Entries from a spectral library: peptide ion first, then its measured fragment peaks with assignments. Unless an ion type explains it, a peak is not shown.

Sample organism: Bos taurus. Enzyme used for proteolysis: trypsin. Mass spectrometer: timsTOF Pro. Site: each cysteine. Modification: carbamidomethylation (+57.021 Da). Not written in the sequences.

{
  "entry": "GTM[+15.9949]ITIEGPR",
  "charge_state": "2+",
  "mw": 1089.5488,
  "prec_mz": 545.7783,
  "msms": [[284.120, 999, "int. EGP"], [306.108, 2271, "b3"], [329.195, 1492, "y3"], [362.176, 586, "int. TM[+15.9949]I"], [384.718, 792, "y7-NH3 2+"], [456.244, 759, "b5-CH4SO"], [458.238, 3110, "y4"], [466.756, 799, "y8 2+"], [502.222, 632, "b5-H2O"], [517.269, 966, "y9 2+"], [571.317, 2244, "y5"], [654.353, 1365, "y6-H2O"], [655.325, 593, "y6-NH3"], [672.360, 9668, "y6"], [767.438, 1324, "y7-H2O"], [785.441, 10000, "y7"], [868.480, 1611, "y8-CH4SO"], [932.479, 719, "y8"]]
}
Conf.: 0.99

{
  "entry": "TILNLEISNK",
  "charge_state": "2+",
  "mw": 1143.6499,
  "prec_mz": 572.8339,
  "msms": [[310.213, 860, "b3-H2O"], [330.173, 735, "y3-H2O"], [341.214, 2847, "int. ILN"], [348.186, 1643, "y3"], [461.270, 4146, "y4"], [703.396, 4963, "y6"], [817.441, 3992, "y7"], [930.521, 10000, "y8"], [981.520, 623, "b9-NH3"]]
}
Conf.: 0.99

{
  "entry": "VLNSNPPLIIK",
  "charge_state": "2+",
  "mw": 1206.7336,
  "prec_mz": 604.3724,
  "msms": [[260.201, 505, "y2"], [308.192, 647, "int. PPL"], [315.167, 343, "int. LNS"], [327.204, 301, "b3"], [396.218, 290, "b4-H2O"], [421.282, 1687, "int. PPLI"], [489.782, 268, "y9-NH3 2+"], [528.275, 803, "b5"], [534.363, 1018, "int. PPLII"], [680.465, 10000, "y6"], [794.509, 2393, "y7"], [881.544, 2708, "y8"], [995.582, 4182, "y9"]]
}
Conf.: 0.99